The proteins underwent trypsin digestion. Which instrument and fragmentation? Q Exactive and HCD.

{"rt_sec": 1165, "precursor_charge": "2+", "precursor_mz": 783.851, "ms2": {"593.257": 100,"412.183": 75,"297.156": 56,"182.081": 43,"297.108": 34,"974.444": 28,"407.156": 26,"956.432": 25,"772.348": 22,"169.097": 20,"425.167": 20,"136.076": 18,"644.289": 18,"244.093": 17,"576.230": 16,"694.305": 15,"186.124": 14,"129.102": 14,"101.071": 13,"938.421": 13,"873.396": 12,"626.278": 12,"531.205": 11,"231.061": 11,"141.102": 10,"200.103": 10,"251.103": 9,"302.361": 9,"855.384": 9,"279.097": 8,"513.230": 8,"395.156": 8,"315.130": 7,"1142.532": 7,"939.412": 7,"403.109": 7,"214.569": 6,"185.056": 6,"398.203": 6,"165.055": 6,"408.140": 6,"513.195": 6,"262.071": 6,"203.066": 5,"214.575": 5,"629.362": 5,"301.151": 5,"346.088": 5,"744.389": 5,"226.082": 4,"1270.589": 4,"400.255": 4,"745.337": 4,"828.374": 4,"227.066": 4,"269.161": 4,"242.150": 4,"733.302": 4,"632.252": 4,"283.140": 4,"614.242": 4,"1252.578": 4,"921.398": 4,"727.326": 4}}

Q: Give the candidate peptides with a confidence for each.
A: DDDGKLQTTPAQDY
How sure: near certain, 99%

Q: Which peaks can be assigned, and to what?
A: 182.08 [y1] | 297.11 [y2] | 425.17 [y3] | 593.26 [y5] | 694.31 [y6] | 231.06 [b2] | 346.09 [b3] | 403.11 [b4] | 531.21 [b5] | 644.29 [b6] | 772.35 [b7] | 873.40 [b8] | 974.44 [b9] | 1142.53 [b11] | 1270.59 [b12] | 279.10 [y2-H2O] | 407.16 [y3-H2O] | 408.14 [y3-NH3] | 576.23 [y5-NH3] | 513.20 [b5-H2O] | 626.28 [b6-H2O] | 855.38 [b8-H2O] | 956.43 [b9-H2O] | 1252.58 [b12-H2O] | 203.07 [a2] | 141.10 [PA-CO internal] | 169.10 [PA internal] | 186.12 [GK internal] | 200.10 [AQ internal] | 242.15 [LQ internal] | 244.09 [QD internal] | 297.16 [PAQ internal] | 301.15 [DGK internal] | 315.13 [AQD internal] | 398.20 [TPAQ internal] | 412.18 [PAQD internal] | 101.07 [Q immonium] | 136.08 [Y immonium]

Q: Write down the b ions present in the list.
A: b2, b3, b4, b5, b6, b7, b8, b9, b11 and b12.

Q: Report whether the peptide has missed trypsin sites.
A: Missed cleavages: 1; C-terminal to K5.

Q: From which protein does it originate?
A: DUF945 domain-containing protein (JBK99_07375, A0A4V4P5E0), residues 83 to 96 (shared; other genes: 5).

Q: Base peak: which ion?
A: The ion observed at m/z 593.257 is y5. It represents the last 5 residues (PAQDY), charge 1+.